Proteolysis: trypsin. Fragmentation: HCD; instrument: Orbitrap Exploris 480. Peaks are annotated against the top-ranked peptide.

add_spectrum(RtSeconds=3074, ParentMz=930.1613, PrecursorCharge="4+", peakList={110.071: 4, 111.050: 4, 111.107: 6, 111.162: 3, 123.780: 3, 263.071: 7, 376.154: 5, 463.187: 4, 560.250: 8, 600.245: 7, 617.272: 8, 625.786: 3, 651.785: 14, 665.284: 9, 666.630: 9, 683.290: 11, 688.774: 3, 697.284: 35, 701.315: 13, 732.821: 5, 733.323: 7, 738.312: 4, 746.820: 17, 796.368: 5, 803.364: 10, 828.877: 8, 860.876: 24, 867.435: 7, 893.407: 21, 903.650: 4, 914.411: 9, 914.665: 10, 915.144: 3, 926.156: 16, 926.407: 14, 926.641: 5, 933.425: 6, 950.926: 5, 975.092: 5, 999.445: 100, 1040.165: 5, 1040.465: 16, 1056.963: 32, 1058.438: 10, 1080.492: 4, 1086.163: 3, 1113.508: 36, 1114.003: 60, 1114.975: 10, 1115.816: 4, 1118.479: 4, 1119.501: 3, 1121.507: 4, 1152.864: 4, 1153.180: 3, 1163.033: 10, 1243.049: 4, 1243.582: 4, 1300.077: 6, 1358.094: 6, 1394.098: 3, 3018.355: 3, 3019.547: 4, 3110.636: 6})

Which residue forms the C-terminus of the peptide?
The residue is arginine (R).

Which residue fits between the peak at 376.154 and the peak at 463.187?
For a gap of 87.033, the match is serine (S), with residue mass 87.032.

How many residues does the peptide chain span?
The peptide has 31 residues.

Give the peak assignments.
* 867.435 = y7
* 893.407 = y14^2
* 950.926 = y15^2
* 999.445 = y16^2
* 666.630 = y16^3
* 1056.963 = y17^2
* 1113.508 = y18^2
* 1163.033 = y19^2
* 1243.049 = y20^2
* 1300.077 = y21^2
* 263.071 = b2
* 376.154 = b3
* 463.187 = b4
* 600.245 = b5
* 796.368 = b7
* 933.425 = b8
* 1119.501 = b10
* 560.250 = b10^2
* 617.272 = b11^2
* 746.820 = b13^2
* 803.364 = b14^2
* 860.876 = b15^2
* 688.774 = b12-NH3^2
* 738.312 = b13-NH3^2
* 110.071 = Imm-H
* 1114.003 = y18^2 isotope

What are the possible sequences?
M[Oxidation]DLSHPVHADNC[Carbamidomethyl]VLDPDTGEC[Carbamidomethyl]WREPPAYTYR (confidence 99%)

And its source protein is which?
Prolyl 3-hydroxylase 3 (P3h3, Q8CG70), residues 573 to 603.